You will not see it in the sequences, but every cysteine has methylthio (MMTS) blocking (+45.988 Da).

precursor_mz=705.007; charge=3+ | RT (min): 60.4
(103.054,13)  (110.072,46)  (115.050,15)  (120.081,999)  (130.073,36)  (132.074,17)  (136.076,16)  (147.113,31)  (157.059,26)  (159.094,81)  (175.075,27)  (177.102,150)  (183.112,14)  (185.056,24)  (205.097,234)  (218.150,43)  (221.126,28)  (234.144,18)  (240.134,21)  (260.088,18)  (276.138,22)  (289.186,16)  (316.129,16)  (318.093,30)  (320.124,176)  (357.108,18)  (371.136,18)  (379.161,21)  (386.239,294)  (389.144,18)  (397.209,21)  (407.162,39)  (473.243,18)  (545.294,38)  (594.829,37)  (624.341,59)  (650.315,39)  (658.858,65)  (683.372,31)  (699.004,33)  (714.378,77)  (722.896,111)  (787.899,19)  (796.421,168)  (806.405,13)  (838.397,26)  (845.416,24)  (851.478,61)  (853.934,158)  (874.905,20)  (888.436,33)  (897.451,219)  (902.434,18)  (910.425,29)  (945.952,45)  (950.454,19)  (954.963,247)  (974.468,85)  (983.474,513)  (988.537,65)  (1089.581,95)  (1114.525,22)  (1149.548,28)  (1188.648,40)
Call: FGDSDFQQVTHQVTHPAAK
Reliability: high, 99%
PTMs: none; Molecular formula: C93H137N27O30; Explained intensity: 82%; Source protein: Uncharacterized protein (POCTA_138.1.T0090058, A0A8S1SCR8); Measured neutral mass: 2111.999 Da
What each peak is:
y_1: 147.113
y_2: 218.150
y_3: 289.186
y_4: 386.239
y_6: 624.341
y_8: 851.478
y_9: 988.537
y_10: 1089.581
y_10++: 545.294
y_11: 1188.648
y_11++: 594.829
y_12++: 658.858
y_14++: 796.421
y_15++: 853.934
y_16++: 897.451
y_17++: 954.963
y_18++: 983.474
b_2: 205.097
b_3: 320.124
y_13-NH3++: 714.378
y_15-NH3++: 845.416
y_17-H2O++: 945.952
y_18-H2O++: 974.468
b_4-H2O: 389.144
a_2: 177.102
p-H2O+++: 699.004
internal-PAA: 240.134
internal-GDS: 260.088
internal-DSD: 318.093
immonium H: 110.072
immonium F: 120.081

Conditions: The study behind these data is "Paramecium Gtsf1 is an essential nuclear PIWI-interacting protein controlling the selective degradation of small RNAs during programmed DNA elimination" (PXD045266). Species sampled: Paramecium triaurelia. Experimental condition: strain: 51; material: whole cells; time: about 1.5 h before onset of autogamy; extract: anti-FLAG immunoprecipitation. enzyme=trypsin. MS instrument: LTQ Orbitrap Elite.